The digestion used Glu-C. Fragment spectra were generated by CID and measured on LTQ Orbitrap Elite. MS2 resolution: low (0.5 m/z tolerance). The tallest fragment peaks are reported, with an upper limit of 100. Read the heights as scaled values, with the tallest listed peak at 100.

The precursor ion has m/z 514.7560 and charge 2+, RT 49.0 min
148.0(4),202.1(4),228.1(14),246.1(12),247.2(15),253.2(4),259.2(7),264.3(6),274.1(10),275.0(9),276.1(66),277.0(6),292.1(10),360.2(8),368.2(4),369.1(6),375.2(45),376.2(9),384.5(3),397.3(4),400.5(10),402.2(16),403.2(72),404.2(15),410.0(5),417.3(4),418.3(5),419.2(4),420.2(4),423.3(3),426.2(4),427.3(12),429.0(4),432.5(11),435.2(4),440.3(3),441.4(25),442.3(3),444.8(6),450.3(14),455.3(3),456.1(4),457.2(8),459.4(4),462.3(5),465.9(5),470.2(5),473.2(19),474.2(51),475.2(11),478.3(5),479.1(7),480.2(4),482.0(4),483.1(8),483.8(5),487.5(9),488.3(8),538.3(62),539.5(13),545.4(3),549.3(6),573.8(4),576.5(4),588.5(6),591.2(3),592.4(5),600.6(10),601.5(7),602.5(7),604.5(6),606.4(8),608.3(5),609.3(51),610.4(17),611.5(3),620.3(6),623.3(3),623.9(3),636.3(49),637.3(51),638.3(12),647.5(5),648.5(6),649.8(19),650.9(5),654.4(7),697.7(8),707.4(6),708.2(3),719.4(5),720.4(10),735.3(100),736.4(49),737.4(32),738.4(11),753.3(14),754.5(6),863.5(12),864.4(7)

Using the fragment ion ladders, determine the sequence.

The precursor's neutral mass is 1027.497 Da, given m/z 514.7560 and charge 2+.

Beginning at water plus a proton (19.018), read the y ions from the C-terminus:
y1 148.0: +129.0 = E
y2 276.1: +128.1 = K/Q
y3 375.2: +99.1 = V
y4 538.3: +163.1 = Y
y5 609.3: +71.0 = A
y6 737.4: +128.1 = K/Q
From the end of the y ladder to the whole peptide (MH+): 291.1 = tentatively C(+57.02) + M, or K/Q + Y, order unknown

b ladder, read from the N-terminal end, beginning with a proton (1.007):
b2 292.1: +291.1 = tentatively C(+57.02) + M, or K/Q + Y, order unknown
b 753.3: +461.2 = residues left unassigned
Taking water and the last b ion from MH+ leaves 257.2 = tentatively A + W, or C(+57.02) + P, or E + K/Q, or R + T, order unknown

The steps fix <291.1>(K/Q)AYV(K/Q)E, where a mass stands for residues that they leave open.

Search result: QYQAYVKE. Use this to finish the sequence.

QY accounts for the 291.1 gap (calc. 291.122).
The whole peptide comes to 1027.497 Da, against 1027.497 measured.

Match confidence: 0.99
Annotation: 148.0 -> y1 | 274.1 -> b2-H2O | 276.1 -> y2 | 292.1 -> b2 | 375.2 -> y3 | 376.2 -> y3 13C | 402.2 -> b3-H2O | 403.2 -> b3-NH3 | 404.2 -> b3-NH3 13C | 441.4 -> b7++ | 473.2 -> b4-H2O | 474.2 -> b4-NH3 | 475.2 -> b4-NH3 13C | 538.3 -> y4 | 609.3 -> y5 | 610.4 -> y5 13C | 636.3 -> b5-H2O | 719.4 -> y6-H2O | 735.3 -> b6-H2O | 736.4 -> b6-H2O 13C | 737.4 -> y6 | 738.4 -> y6 13C | 753.3 -> b6 | 754.5 -> b6 13C | 863.5 -> b7-H2O